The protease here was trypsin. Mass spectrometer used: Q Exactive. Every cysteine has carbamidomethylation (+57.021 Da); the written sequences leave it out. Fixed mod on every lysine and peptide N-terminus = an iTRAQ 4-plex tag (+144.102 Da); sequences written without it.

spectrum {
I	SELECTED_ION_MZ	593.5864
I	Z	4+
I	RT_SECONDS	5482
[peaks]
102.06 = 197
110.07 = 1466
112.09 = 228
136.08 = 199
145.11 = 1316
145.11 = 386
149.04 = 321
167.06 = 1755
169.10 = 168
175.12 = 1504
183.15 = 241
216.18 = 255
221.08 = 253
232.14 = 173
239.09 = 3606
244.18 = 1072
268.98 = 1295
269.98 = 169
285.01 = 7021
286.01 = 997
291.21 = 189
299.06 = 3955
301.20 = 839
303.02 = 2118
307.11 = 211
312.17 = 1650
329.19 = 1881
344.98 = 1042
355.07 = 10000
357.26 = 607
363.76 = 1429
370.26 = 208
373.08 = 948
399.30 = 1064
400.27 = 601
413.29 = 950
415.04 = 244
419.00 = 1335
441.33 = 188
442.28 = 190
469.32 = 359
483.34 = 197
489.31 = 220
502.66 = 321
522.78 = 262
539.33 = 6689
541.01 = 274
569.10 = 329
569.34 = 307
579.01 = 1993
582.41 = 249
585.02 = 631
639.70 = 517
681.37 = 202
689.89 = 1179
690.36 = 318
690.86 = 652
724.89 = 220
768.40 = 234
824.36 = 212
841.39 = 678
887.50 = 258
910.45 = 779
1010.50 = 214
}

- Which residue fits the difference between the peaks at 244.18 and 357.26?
  Gap of 113.08 observed, consistent with residue mass 113.08 for leucine or isoleucine (L/I).

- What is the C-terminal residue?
  Arginine [R].

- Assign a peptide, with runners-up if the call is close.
  VIPKVPS[Phospho]KNQNDPLPGR
Chance of being right: 0.99

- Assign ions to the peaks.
  y1 (175.12), y2 (232.14), y3 (329.19), y4 (442.28), y5 (539.33), y7 (768.40), y9 (1010.50), b1 (244.18), b2 (357.26), b4^2+ (363.76), b5^2+ (413.29), y3-NH3 (312.17), y12-H3PO4^2+ (724.89), a1 (216.18), parent-H3PO4^4+ (569.10), int PKV (469.32), int IPK (483.34), int IPKV (582.41), Imm-R-NH3 (112.09), cleaved tag (145.11)

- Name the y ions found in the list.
  y1, y2, y3, y4, y5, y7 and y9.

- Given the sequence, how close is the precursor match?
  Computed m/z 593.5860, giving +0.6 ppm error.